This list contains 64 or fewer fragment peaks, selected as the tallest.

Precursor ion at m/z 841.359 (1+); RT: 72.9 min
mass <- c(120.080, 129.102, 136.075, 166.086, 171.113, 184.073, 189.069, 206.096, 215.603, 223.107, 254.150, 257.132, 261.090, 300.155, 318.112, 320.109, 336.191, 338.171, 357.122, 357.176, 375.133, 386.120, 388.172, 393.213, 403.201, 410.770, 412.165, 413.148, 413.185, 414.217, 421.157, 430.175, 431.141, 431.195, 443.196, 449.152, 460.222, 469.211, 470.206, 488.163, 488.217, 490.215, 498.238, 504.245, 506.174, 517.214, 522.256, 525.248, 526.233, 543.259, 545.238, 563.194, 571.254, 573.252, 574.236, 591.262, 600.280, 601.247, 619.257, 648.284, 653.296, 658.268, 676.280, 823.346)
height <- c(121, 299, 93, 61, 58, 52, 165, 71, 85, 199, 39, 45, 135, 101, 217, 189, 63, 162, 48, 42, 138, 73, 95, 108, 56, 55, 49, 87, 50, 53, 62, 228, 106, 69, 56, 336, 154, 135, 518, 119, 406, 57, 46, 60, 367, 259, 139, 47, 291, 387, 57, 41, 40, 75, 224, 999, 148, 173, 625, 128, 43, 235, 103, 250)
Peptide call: MGMEGIGF
Match confidence: 99%
Mods: none; Formula: C36H56N8O11S2; Calculated monoisotopic mass: 840.3510 Da; Matched intensity: 52%; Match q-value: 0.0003; Taxon: Homo sapiens; Residues the ladder does not order: M1-G2
What each peak is:
- 120.080: F immonium
- 166.086: y_1
- 189.069: b_2
- 223.107: y_2
- 300.155: int(EGI)
- 318.112: int(GME)
- 320.109: b_3
- 336.191: y_3
- 357.176: int(EGIG)
- 375.133: int(GMEG)
- 393.213: y_4
- 421.157: a_4
- 431.141: b_4-H2O
- 431.195: int(MEGI)
- 449.152: b_4
- 488.163: b_5-H2O
- 504.245: y_5-H2O
- 506.174: b_5
- 522.256: y_5
- 591.262: a_6
- 601.247: b_6-H2O
- 619.257: b_6
- 648.284: a_7
- 653.296: y_6
- 658.268: b_7-H2O
- 676.280: b_7
- 823.346: precursor-H2O

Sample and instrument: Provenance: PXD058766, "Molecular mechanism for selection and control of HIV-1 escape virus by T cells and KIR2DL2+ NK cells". The study covers Homo sapiens and Human immunodeficiency virus 1. The study examines how HLA-C*12:02-restricted CD8+ T cells select an HIV-1 Pol escape mutant (PolV472A) and how KIR2DL2+ NK cells recognise cells infected with it. HLA class I immunopeptidomes were profiled from CD4.221-C*12:02 cells infected with wild-type NL4-3 or the PolV472A mutant virus, each sample split into odd and even HPLC fraction pools. Recorded for this sample: strain: CD4.221-C*12:02; material: B lymphoblastoid cells; treatment: HIV-1 NL4-3 PolV472A infection; genotype: virus Pol V472A mutant; time: 3 days post infection; extract: HLA class I peptides (W6/32 immunoprecipitation); fraction: even fraction pool. The peptides were analyzed without enzymatic digestion. Data were collected on Q Exactive HF.